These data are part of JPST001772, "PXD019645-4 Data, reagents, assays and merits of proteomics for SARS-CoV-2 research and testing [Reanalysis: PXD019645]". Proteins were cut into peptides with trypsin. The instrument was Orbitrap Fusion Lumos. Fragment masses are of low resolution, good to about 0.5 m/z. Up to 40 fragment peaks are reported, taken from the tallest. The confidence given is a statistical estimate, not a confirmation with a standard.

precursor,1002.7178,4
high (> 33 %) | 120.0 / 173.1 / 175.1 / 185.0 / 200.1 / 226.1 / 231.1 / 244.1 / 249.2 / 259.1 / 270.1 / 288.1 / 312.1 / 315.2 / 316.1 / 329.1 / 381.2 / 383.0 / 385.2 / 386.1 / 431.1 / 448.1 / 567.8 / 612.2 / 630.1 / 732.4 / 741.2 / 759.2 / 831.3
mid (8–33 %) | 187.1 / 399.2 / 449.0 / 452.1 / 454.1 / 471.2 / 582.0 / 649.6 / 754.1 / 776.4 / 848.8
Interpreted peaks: 120.0: imm(F), 175.1: y1, 249.2: a2, 270.1: y2-H2O, 288.1: y2, 385.2: y3, 582.0: b11++
Best hit: EFGDQAEAAQDATLTTTTFQNEDEKNKEVYM(+15.99)TPLR
Estimated confidence: toss-up, 60%